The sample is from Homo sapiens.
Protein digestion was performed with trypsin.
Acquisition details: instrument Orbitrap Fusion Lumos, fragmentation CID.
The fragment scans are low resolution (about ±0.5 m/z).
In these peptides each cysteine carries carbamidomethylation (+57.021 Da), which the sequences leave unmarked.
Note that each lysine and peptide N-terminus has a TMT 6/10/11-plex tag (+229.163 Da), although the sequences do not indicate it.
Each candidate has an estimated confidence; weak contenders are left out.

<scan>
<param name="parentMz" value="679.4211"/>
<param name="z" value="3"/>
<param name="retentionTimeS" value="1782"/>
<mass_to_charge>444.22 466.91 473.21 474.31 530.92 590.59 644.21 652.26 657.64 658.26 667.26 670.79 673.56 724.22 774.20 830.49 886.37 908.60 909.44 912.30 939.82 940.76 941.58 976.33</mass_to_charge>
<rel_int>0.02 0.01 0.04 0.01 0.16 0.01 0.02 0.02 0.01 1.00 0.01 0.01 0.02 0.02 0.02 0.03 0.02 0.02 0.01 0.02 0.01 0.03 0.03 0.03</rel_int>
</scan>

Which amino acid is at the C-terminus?
Lysine, i.e. K.

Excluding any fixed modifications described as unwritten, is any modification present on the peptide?
Yes, it carries oxidation on M1.

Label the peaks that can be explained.
530.92 -> y5^2+, 652.26 -> y8^2+ +AGD, 830.49 -> y12^2+, 976.33 -> b8, 658.26 -> b4-H2O, 673.56 -> p-H2O^3+

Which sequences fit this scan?
1. M[Oxidation]LVSGAGDIKLTK, 0.99

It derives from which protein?
T-complex protein 1 subunit zeta (CCT6A, P40227), residues 46 to 58 (not unique: other genes encoding it, 1).

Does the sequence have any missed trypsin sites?
Count: 1. Location: after K10.

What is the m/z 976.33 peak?
m/z 976.33: b8, the first 8 residues (MLVSGAGD), charge 1+.